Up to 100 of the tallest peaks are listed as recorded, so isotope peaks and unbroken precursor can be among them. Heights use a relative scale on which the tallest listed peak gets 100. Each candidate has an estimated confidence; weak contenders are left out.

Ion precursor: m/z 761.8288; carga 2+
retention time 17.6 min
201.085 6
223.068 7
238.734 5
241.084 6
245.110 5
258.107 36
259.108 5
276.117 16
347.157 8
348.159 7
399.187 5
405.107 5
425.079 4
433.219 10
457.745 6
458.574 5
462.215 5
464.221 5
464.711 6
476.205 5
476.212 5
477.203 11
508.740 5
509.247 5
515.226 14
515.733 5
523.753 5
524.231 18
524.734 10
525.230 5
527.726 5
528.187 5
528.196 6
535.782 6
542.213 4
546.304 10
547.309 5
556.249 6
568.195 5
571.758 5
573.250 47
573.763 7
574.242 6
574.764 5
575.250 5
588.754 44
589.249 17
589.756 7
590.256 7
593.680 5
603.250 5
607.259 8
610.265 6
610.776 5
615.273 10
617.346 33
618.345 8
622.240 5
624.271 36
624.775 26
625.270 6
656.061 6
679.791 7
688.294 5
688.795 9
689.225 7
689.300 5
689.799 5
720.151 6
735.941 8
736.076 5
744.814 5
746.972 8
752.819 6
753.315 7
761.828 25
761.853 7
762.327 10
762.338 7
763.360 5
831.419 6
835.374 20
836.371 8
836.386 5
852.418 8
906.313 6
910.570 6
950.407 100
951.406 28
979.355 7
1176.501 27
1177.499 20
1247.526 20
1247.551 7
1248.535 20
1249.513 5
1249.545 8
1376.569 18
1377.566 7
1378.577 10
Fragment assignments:
276.117 → y2 +EQ
347.157 → y3 +A
476.205 → y4 +E
573.250 → y5 +P
906.313 → y8 +CDD
688.294 → y12(2+)
433.219 → b3 +FRE
546.304 → b4 +L
617.346 → b5 +A
835.374 → b7 +CD
950.407 → b8 +D
524.231 → b9(2+) +P
1176.501 → b10 +E
588.754 → b10(2+)
1247.526 → b11 +A
624.271 → b11(2+)
1376.569 → b12 +E
688.795 → b12(2+)
258.107 → y2-18
515.226 → b9-18(2+)
615.273 → b11-18(2+)
679.791 → b12-18(2+)
752.819 → parent-18(2+)
753.315 → parent-17(2+)
761.828 → parent(2+)
405.107 → int ACDD
259.108 → y2-18+i
524.734 → b9(2+)+i
547.309 → b4+i
618.345 → b5+i
624.775 → b11(2+)+i
689.300 → b12(2+)+i
689.799 → b12(2+)+2i
762.327 → parent(2+)+i
836.371 → b7+i
951.406 → b8+i
1177.499 → b10+i
1248.535 → b11+i
1249.545 → b11+2i
1377.566 → b12+i
1378.577 → b12+2i
Best hit: FRELACDDPEAEQ
Certainty: secure, 99%
Formula: C63H95N17O25S
Precursor error: +1.6 ppm
Bonds covered: 10 of 12
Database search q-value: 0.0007
Neutral mass: 1521.643 Da
Order not shown by the fragments: R2-E3, C6-D7

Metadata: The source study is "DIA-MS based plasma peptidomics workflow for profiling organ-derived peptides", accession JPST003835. Material from Mus musculus was analysed. The sample: material: plasma; extract: endogenous peptide extract. Prep note: protease digestion skipped. Acquisition instrument: timsTOF HT.